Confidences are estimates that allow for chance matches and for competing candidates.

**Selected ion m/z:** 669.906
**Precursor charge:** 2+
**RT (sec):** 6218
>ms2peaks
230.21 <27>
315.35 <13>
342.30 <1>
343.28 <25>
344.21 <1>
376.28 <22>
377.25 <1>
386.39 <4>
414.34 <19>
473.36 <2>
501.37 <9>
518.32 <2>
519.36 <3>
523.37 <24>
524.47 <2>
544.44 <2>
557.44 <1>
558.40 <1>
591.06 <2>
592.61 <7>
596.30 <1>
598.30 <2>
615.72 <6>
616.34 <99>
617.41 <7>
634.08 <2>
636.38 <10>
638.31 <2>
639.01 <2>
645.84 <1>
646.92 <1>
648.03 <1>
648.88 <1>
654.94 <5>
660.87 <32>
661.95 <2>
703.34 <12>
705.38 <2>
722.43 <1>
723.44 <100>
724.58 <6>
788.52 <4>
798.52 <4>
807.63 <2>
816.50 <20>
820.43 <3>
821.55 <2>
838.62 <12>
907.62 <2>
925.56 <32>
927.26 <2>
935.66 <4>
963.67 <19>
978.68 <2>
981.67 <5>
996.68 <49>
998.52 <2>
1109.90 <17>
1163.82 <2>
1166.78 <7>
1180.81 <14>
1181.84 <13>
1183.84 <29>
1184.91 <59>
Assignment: [TMT6plex]-LASDSLFK[TMT6plex]
P(correct): 0.99
Elemental formula: C56[13C]8H105N11[15N]2O17
Bond coverage: 7 of 7
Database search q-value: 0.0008
Species: Paratrimastix pyriformis
Measured neutral mass: 1337.797 Da
Order not fixed by the main ion series: none
What each peak is: 315.35 = a1, 343.28 = b1, 376.28 = y1, 377.25 = y1 isotope, 386.39 = a2, 414.34 = b2, 473.36 = a3, 501.37 = b3, 523.37 = y2, 524.47 = y2 isotope, 616.34 = b4, 617.41 = b4 isotope, 636.38 = y3, 660.87 = p-H2O++, 703.34 = b5, 723.44 = y4, 724.58 = y4 isotope, 788.52 = a6, 798.52 = b6-H2O, 816.50 = b6, 820.43 = y5-H2O, 838.62 = y5, 925.56 = y6, 935.66 = a7, 963.67 = b7, 996.68 = y7

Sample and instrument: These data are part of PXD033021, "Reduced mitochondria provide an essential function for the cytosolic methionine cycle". The material is from Paratrimastix pyriformis. Recorded for this sample: material: cells; tmt channels: differential centrifugation subcellular fractions (LOPIT). Protease for the digest: trypsin. Instrument: Orbitrap Fusion (fragmentation by CID). Fragment tolerance: 0.5 m/z.